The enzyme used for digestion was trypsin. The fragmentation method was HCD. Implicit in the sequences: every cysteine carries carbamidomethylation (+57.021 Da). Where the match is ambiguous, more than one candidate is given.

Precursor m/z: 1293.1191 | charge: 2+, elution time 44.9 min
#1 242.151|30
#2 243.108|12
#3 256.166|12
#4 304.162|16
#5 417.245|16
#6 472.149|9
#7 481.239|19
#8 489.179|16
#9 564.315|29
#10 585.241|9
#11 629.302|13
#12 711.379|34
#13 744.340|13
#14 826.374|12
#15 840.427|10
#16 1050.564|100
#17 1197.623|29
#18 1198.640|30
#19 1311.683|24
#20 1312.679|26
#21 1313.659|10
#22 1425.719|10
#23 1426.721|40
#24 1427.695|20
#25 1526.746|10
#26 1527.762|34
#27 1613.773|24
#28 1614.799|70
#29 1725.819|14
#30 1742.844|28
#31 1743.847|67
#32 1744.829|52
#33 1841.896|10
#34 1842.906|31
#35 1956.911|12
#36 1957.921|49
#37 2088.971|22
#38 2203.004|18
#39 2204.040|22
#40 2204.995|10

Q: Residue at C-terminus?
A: The residue is arginine (R).

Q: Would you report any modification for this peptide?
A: No, none to report.

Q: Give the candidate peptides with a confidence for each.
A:
1. AAIQNMDVESTNNFPLEFFIER (confidence 0.99)

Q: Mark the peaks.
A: y8 at 1050.564 | y5 at 711.379 | internal IQ at 242.151 | y9 at 1197.623 | y4 at 564.315 | y14 at 1742.844 | y10 isotope at 1312.679 | y10 at 1311.683 | y13 at 1613.773 | b5-NH3 at 481.239 | y3 at 417.245 | y2 at 304.162 | internal QNMD at 489.179 | y14-NH3 at 1725.819 | b6 at 629.302 | b7 at 744.340 | y16 at 1956.911 | b8-NH3 at 826.374 | internal QN at 243.108 | b3 at 256.166 | y11 at 1425.719 | y15 at 1841.896 | y6 at 840.427 | y12 at 1526.746

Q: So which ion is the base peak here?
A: The peak at m/z 1050.564 belongs to y8, i.e. the last 8 residues (PLEFFIER), charge 1+.

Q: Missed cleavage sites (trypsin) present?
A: It has none.

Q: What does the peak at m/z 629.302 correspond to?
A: m/z 629.302, ion b6, the first 6 residues (AAIQNM), charge 1+.

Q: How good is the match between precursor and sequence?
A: Since the calculated m/z is 1293.1207, the error works out to -1.2 ppm.